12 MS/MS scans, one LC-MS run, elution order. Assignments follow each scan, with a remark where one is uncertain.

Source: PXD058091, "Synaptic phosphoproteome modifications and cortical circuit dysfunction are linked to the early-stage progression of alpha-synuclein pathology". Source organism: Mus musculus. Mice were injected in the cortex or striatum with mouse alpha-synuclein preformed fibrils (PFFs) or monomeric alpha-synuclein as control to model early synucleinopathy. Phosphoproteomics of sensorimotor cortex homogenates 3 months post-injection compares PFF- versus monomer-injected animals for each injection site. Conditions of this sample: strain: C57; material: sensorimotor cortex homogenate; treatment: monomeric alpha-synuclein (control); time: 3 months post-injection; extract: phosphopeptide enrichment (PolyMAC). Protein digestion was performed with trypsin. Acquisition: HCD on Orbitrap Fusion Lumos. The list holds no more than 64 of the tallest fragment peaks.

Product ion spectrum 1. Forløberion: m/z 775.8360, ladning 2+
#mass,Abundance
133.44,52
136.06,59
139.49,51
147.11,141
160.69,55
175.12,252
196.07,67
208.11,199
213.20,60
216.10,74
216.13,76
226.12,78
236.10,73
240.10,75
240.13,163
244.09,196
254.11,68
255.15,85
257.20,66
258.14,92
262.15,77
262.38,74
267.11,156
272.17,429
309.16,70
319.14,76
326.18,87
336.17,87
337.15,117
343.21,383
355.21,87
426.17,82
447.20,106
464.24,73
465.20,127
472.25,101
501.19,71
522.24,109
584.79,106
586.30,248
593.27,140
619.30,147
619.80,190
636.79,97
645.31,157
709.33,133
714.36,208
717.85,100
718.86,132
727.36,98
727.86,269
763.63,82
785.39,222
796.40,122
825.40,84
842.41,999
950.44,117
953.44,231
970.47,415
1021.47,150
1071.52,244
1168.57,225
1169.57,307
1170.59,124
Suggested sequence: AGSS(+79.97)PTQGAQNEAPR (confidence 0.98)
Intensity explained: 53%; Bonds covered: 12 of 14; From protein: Transcription factor 20 (Tcf20, Q9EPQ8); Protein's organism: Mus musculus; Residues whose order the peaks leave open: A1-S3
What each peak is: 175.12 = y1, 272.17 = y2, 343.21 = y3, 472.25 = y4, 586.30 = y5, 714.36 = y6, 785.39 = y7, 842.41 = y8, 970.47 = y9, 1071.52 = y10, 1168.57 = y11, 584.79 = y11 2+, 216.10 = b3, 255.15 = y2-NH3, 326.18 = y3-NH3, 953.44 = y9-NH3, 619.30 = y12-H3PO4 2+, 244.09 = internal NE, 619.80 = y12-H3PO4 2+ M+1, 1169.57 = y11 M+1

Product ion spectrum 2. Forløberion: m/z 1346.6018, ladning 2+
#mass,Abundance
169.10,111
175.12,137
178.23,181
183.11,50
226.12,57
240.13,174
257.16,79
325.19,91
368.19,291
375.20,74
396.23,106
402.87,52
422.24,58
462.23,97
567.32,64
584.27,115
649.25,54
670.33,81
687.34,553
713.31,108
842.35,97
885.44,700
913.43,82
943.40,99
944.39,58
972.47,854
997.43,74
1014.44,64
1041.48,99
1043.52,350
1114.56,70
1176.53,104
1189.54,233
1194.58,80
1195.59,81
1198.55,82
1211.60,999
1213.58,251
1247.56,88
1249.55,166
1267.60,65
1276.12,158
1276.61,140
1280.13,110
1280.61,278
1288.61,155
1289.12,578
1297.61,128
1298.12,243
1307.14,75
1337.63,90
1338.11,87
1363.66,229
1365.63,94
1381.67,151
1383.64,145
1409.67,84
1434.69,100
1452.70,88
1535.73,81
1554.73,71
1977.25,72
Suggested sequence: AKPAAQSEEETATS(+79.97)PAASPTPQSAER (confidence 0.90)
Intensity explained: 60%; Bonds covered: 12 of 25; From protein: Eukaryotic translation initiation factor 3 subunit B (Eif3b, Q8JZQ9); Protein's organism: Mus musculus; Residues whose order the peaks leave open: A1-Q6, S7-E10, T11-A12, T13-S14, P19-T20, P21-Q22, A24-E25
What each peak is: 175.12 = y1, 375.20 = y3, 462.23 = y4, 687.34 = y6, 885.44 = y8, 972.47 = y9, 1043.52 = y10, 1114.56 = y11, 1211.60 = y12, 567.32 = b6, 1041.48 = b10, 1213.58 = b12, 670.33 = y6-NH3, 1194.58 = y12-NH3, 1280.61 = y13-H3PO4, 1381.67 = y14-H3PO4, 1452.70 = y15-H3PO4, 422.24 = b5-NH3, 1383.64 = b14-H3PO4, 944.39 = b19-NH3 2+, 1297.61 = p-H3PO4 2+, 1338.11 = p-NH3 2+, 169.10 = internal PA, 226.12 = internal PQ, 240.13 = internal PAA, 368.19 = internal PAAQ, 584.27 = internal PAAQSE, 1195.59 = y12-NH3 M+1

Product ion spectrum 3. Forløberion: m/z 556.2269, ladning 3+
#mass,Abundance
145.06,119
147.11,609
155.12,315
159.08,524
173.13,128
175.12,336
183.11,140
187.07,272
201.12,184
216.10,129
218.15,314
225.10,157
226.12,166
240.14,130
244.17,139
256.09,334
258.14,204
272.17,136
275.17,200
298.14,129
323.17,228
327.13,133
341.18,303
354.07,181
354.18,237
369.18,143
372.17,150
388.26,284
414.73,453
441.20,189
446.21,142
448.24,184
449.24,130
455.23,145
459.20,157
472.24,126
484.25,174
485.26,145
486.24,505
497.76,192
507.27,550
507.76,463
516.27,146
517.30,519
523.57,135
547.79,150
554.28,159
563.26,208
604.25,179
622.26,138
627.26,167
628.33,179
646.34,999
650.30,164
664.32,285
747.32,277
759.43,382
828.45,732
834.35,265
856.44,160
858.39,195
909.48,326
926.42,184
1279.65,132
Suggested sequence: FSHSYLS(+79.97)DSDTEAK (confidence 0.90) or FSHSYLSDS(+79.97)DTEAK (confidence 0.05)
The site of the modification is ambiguous.
Intensity explained: 19%; Bonds covered: 8 of 13; From protein: Unconventional myosin-XVIIIa (Myo18a, Q9JMH9); Protein's organism: Mus musculus; Residues whose order the peaks leave open: F1-H3, L6-D8, T11-E12
What each peak is for the leading candidate: 147.11 = y1, 218.15 = y2, 448.24 = y4, 563.26 = y5, 650.30 = y6, 372.17 = b3, 459.20 = b4, 622.26 = b5, 201.12 = y2-NH3, 747.32 = y7-H2O, 834.35 = y8-H3PO4, 604.25 = b5-H2O, 523.57 = p-H3PO4 3+

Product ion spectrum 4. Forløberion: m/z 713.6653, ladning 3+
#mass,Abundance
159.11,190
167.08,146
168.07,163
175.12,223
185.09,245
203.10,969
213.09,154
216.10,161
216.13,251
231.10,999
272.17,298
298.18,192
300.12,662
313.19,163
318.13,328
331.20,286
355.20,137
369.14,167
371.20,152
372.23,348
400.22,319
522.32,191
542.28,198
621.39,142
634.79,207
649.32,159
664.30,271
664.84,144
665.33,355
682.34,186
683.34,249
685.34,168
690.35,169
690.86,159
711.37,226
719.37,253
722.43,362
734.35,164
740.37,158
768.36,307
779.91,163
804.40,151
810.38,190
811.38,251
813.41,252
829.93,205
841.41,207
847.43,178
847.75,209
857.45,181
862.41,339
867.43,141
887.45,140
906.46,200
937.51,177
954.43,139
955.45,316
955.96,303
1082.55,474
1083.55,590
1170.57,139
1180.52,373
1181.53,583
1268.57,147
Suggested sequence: TESVTSGPLSPEGSPSKS(+79.97)PSK (confidence 0.60) or TESVTSGPLSPEGSPSKSPS(+79.97)K (confidence 0.25) or anything else (confidence 0.15)
The site of the modification is ambiguous.
From protein: Beta-adducin (Add2, Q9QYB8); Protein's organism: Mus musculus
What each peak is for the leading candidate: 331.20 = y3, 810.38 = y7, 954.43 = y9, 1180.52 = y11, 811.38 = y16 2+, 231.10 = b2, 318.13 = b3, 216.13 = y2-H2O, 313.19 = y3-H2O, 400.22 = y4-H3PO4, 1082.55 = y11-H3PO4, 213.09 = b2-H2O, 300.12 = b3-H2O, 203.10 = a2, 298.18 = internal PLS, 355.20 = internal SGPL, 1083.55 = y11-H3PO4 M+1

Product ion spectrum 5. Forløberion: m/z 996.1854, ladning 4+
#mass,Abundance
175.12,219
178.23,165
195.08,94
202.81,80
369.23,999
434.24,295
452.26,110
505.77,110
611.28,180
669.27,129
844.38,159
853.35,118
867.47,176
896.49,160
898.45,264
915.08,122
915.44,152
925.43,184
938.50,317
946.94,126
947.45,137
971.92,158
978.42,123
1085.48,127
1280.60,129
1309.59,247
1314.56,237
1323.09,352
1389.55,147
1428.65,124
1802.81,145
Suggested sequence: TVRPEVNAAASSDEVC(+57.02)DGDREKEEPPS(+79.97)PVETT(+79.97)PPR (confidence 0.45) or anything else (confidence 0.55)
What each peak is: 175.12 = y1, 369.23 = y3, 669.27 = y11 2+, 867.47 = b8, 434.24 = b8 2+, 938.50 = b9, 1323.09 = b24 2+, 452.26 = y4-H3PO4, 978.42 = b19-H2O 2+, 1314.56 = b24-NH3 2+

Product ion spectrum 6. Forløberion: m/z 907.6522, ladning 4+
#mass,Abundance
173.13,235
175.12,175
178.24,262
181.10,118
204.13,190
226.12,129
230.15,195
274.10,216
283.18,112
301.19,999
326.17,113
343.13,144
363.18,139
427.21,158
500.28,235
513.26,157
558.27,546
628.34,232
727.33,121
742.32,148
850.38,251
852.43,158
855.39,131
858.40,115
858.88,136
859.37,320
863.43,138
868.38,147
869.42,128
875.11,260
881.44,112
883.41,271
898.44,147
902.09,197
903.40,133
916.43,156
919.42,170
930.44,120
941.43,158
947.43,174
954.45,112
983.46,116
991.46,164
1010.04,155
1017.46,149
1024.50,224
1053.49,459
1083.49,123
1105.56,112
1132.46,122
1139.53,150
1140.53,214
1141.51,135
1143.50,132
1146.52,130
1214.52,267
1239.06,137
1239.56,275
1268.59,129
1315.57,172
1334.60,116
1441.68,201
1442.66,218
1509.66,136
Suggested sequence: GDTSTTKPGAHPTLDANGDALGHTAC(+57.02)LQDS(+79.97)PC(+57.02)PGK (confidence 0.90)
Intensity explained: 41%; Bonds covered: 8 of 34; From protein: Adhesion G protein-coupled receptor A1 (Adgra1, Q8C4G9); Protein's organism: Mus musculus; Residues whose order the peaks leave open: G1-T3, S4-A10, P12-L14, D15-A20, L21-S30, P31-C32, G34-K35
What each peak is: 204.13 = y2, 301.19 = y3, 558.27 = y5, 1132.46 = y21 2+, 274.10 = b3, 916.43 = b10, 1053.49 = b11, 954.45 = b20 2+, 283.18 = y3-H2O, 742.32 = y7-H3PO4, 983.46 = y9-H3PO4, 1143.50 = y10-H3PO4, 1214.52 = y11-H3PO4, 1315.57 = y12-H3PO4, 1509.66 = y14-H3PO4, 1239.06 = y24-H3PO4 2+, 343.13 = b4-H2O, 898.44 = b10-H2O, 903.40 = p-NH3 4+, 226.12 = internal PGA, 363.18 = internal PGAH, 1239.56 = y24-H3PO4 2+ M+1

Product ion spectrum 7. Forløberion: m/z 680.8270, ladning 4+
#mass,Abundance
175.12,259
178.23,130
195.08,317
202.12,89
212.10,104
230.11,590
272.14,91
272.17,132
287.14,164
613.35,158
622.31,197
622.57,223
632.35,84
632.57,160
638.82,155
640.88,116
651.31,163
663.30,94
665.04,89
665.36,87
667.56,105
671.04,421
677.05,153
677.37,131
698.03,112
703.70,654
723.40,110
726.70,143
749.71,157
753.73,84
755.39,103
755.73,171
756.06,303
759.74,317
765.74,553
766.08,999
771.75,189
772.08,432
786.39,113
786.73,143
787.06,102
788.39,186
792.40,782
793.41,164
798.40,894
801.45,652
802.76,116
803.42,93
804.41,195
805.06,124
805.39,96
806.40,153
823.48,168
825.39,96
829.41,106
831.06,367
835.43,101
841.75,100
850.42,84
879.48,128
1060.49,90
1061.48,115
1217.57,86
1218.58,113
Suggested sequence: TQGASS(+79.97)PRSS(+79.97)PSHTISRPIPMPIR (confidence 0.60) or TQGAS(+79.97)SPRSS(+79.97)PSHTISRPIPMPIR (confidence 0.15) or TQGASS(+79.97)PRS(+79.97)SPSHTISRPIPMPIR (confidence 0.10) or anything else (confidence 0.15)
The site of the modification is ambiguous.
From protein: Dystrobrevin alpha (Dtna, Q9D2N4); Protein's organism: Mus musculus
What each peak is for the leading candidate: 175.12 = y1, 613.35 = y5, 823.48 = y7, 640.88 = y11 2+, 801.45 = y14 2+, 703.70 = y18 3+, 1217.57 = y21 2+, 831.06 = y22 3+, 230.11 = b2, 287.14 = b3, 879.48 = y16-H3PO4 2+, 212.10 = b2-H2O, 202.12 = a2

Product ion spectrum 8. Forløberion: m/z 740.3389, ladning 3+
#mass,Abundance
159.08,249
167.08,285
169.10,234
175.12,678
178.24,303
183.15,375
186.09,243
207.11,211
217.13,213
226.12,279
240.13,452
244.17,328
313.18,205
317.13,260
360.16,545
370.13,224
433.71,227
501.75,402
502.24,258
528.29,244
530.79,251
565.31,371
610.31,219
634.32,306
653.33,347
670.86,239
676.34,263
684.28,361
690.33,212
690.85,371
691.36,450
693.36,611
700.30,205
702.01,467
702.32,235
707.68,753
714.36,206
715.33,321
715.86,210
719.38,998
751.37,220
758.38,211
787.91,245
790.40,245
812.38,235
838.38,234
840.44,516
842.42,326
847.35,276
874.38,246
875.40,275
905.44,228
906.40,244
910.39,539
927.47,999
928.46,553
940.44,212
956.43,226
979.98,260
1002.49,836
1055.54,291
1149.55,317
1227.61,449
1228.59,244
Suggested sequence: YGS(+79.97)QEHPIGDKSFQNYIR (confidence 0.99)
Intensity explained: 32%; Bonds covered: 10 of 17; From protein: Ras GTPase-activating protein 3 (Rasa3, Q60790); Protein's organism: Mus musculus; Residues whose order the peaks leave open: Y1-E5, G9-D10, N15-I17
What each peak is: 175.12 = y1, 565.31 = y4, 693.36 = y5, 840.44 = y6, 927.47 = y7, 1055.54 = y8, 528.29 = y8 2+, 1227.61 = y10, 670.86 = y11 2+, 719.38 = y12 2+, 787.91 = y13 2+, 676.34 = y5-NH3, 684.28 = b6-H3PO4, 707.68 = p-H3PO4 3+

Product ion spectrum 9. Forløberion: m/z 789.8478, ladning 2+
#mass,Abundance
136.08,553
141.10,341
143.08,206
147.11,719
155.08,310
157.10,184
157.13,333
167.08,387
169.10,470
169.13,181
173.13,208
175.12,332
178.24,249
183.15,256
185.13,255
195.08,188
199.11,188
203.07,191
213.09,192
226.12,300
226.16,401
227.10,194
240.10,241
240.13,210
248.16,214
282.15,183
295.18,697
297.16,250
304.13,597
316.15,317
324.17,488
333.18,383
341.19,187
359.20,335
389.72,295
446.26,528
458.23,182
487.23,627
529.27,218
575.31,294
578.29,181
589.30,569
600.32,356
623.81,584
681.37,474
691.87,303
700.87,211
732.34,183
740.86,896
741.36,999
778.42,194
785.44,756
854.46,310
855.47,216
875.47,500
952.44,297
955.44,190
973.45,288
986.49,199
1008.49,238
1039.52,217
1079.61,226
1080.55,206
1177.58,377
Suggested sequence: SFS(+79.97)PKS(+79.97)PLELGEK (confidence 0.90) or S(+79.97)FSPKS(+79.97)PLELGEK (confidence 0.10)
The site of the modification is ambiguous.
Intensity explained: 37%; Bonds covered: 7 of 12; From protein: NGFI-A-binding protein 2 (Nab2, Q61127); Protein's organism: Mus musculus; Residues whose order the peaks leave open: S1-S3, P4-K5, P7-L8, G11-E12
What each peak is for the leading candidate: 147.11 = y1, 333.18 = y3, 446.26 = y4, 575.31 = y5, 785.44 = y7, 952.44 = y8, 1177.58 = y10, 589.30 = y10 2+, 316.15 = y3-NH3, 854.46 = y8-H3PO4, 1079.61 = y10-H3PO4, 623.81 = y11-H3PO4 2+, 304.13 = b3-H3PO4, 529.27 = b5-H3PO4, 740.86 = p-H3PO4 2+, 741.36 = p-H3PO4 2+ M+1

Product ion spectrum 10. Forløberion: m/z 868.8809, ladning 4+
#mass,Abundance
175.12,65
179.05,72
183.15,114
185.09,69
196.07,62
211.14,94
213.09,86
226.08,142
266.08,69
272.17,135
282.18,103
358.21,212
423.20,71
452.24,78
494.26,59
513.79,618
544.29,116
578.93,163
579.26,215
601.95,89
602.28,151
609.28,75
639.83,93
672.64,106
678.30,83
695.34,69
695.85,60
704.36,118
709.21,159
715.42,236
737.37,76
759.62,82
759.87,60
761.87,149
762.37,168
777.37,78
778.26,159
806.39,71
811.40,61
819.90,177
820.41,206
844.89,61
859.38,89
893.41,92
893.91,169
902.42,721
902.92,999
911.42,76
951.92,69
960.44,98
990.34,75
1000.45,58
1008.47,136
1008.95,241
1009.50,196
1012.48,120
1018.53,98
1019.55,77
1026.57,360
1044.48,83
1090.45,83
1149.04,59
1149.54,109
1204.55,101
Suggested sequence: SSS(+79.97)PTSHWKPLAPDPS(+79.97)DDEHDPVDSISRPR (confidence 0.45) or SS(+79.97)SPTSHWKPLAPDPS(+79.97)DDEHDPVDSISRPR (confidence 0.10) or SSSPTS(+79.97)HWKPLAPDPS(+79.97)DDEHDPVDSISRPR (confidence 0.10) or S(+79.97)SSPTSHWKPLAPDPS(+79.97)DDEHDPVDSISRPR (confidence 0.10) or anything else (confidence 0.25)
The site of the modification is ambiguous.
What each peak is for the leading candidate: 175.12 = y1, 272.17 = y2, 715.42 = y6, 358.21 = y6 2+, 1026.57 = y9, 513.79 = y9 2+, 639.83 = y11 2+, 704.36 = y12 2+, 761.87 = y13 2+, 1044.48 = y27 3+, 695.34 = y12-H2O 2+, 902.42 = y16-H3PO4 2+, 1149.04 = y21-H3PO4 2+, 282.18 = internal PLA, 423.20 = internal PTSH, 494.26 = internal PLAPD, 609.28 = internal PTSHW, 737.37 = internal PTSHWK, 762.37 = y13 2+ M+1, 902.92 = y16-H3PO4 2+ M+1, 1149.54 = y21-H3PO4 2+ M+1

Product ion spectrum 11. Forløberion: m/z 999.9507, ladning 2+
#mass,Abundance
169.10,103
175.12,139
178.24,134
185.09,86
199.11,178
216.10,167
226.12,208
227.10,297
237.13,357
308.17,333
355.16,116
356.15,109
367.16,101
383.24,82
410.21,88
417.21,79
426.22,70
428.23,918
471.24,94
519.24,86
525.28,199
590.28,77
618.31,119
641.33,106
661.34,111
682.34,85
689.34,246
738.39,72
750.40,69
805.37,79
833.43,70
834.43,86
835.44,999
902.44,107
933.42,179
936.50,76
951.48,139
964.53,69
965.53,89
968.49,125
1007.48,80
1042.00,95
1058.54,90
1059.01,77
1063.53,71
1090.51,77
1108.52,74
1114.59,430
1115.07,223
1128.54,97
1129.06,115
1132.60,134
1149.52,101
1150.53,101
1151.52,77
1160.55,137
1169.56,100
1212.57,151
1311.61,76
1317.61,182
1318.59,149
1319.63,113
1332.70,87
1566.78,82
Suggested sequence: VHAYFAPVT(+79.97)PPPS(+79.97)VGGSR (confidence 0.50) or VHAYFAPVT(+79.97)PPPSVGGS(+79.97)R (confidence 0.45)
The site of the modification is ambiguous.
From protein: F-box/LRR-repeat protein 20 (Fbxl20, Q9CZV8); Protein's organism: Mus musculus
What each peak is for the leading candidate: 175.12 = y1, 933.42 = y9, 237.13 = b2, 308.17 = b3, 471.24 = b4, 618.31 = b5, 689.34 = b6, 641.33 = y7-H3PO4, 738.39 = y8-H3PO4, 835.44 = y9-H3PO4, 1212.57 = y12-H3PO4, 519.24 = internal HAYF

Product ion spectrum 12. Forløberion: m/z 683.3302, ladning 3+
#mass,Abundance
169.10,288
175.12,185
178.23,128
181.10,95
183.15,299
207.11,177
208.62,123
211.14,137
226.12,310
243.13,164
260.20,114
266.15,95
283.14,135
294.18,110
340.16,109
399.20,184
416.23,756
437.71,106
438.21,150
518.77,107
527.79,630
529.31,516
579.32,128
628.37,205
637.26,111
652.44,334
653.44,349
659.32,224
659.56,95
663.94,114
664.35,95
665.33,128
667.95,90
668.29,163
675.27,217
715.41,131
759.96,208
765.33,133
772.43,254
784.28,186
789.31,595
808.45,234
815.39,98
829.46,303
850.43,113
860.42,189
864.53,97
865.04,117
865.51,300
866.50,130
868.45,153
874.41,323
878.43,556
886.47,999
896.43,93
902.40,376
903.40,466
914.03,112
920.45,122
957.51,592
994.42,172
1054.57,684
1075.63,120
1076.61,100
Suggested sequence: LEAS(+79.97)TSDPLPAGGGSVLPGSR (confidence 0.45) or LEASTS(+79.97)DPLPAGGGSVLPGSR (confidence 0.30) or LEAST(+79.97)SDPLPAGGGSVLPGSR (confidence 0.25)
The site of the modification is ambiguous.
From protein: PH and SEC7 domain-containing protein 1 (Psd, Q5DTT2); Protein's organism: Mus musculus
What each peak is for the leading candidate: 175.12 = y1, 416.23 = y4, 208.62 = y4 2+, 529.31 = y5, 628.37 = y6, 715.41 = y7, 772.43 = y8, 829.46 = y9, 886.47 = y10, 957.51 = y11, 1054.57 = y12, 527.79 = y12 2+, 243.13 = b2, 784.28 = b7, 994.42 = b9, 399.20 = y4-NH3, 518.77 = y12-H2O 2+, 896.43 = b9-H3PO4, 169.10 = internal PA, 183.15 = internal PL-CO, 211.14 = internal PL, 226.12 = internal PAG, 283.14 = internal PAGG, 340.16 = internal PAGGG